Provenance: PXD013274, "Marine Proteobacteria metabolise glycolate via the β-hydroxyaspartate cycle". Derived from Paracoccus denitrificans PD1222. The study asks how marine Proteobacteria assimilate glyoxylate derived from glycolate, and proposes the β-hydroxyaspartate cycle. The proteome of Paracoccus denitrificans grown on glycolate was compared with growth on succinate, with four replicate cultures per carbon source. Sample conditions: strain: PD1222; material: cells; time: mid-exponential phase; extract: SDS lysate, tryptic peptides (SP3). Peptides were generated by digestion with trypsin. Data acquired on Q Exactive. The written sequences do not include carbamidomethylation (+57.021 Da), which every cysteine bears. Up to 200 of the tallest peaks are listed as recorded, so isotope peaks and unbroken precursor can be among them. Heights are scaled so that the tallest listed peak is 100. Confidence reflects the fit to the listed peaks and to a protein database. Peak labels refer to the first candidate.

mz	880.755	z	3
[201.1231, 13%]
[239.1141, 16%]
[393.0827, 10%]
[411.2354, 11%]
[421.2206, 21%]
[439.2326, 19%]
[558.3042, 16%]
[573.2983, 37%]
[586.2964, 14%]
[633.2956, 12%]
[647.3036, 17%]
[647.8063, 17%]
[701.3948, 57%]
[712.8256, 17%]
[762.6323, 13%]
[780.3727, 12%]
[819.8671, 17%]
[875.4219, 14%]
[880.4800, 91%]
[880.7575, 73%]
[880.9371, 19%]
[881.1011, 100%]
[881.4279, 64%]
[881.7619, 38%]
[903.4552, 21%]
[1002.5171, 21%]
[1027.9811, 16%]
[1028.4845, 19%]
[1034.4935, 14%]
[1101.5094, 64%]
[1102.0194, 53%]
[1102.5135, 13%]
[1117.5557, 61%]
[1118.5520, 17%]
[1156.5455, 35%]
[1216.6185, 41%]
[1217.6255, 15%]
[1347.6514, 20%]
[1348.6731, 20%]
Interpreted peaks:
201.1231	b2
239.1141	internal TH
411.2354	a4
421.2206	b4-H2O
439.2326	b4
558.3042	a5
573.2983	y5
586.2964	b5
647.3036	b12 2+
647.8063	b12 2+ isotope
701.3948	y6
712.8256	b13 2+
819.8671	b15 2+
880.7575	p 3+
903.4552	y8
1002.5171	y9
1027.9811	y19 2+
1028.4845	y19 2+ isotope
1034.4935	b19 2+
1101.5094	y20 2+
1102.0194	y20 2+ isotope
1102.5135	y20 2+ 2nd isotope
1117.5557	y10
1118.5520	y10 isotope
1156.5455	b11
1216.6185	y11
1217.6255	y11 isotope
1347.6514	y12
Assignment: SLTHFDAQGQAHMVDVSDKPETAR (90%)
Mods: none
Calculated monoisotopic mass: 2639.2398 Da
Share of listed intensity explained: 66%
Backbone bonds with an ion: 11 of 23
Protein: Cyclic pyranopterin monophosphate synthase (moaC, A1B3Y8)
Protein positions: 2-25
Organism: Paracoccus denitrificans
Observed mass: 2639.243 Da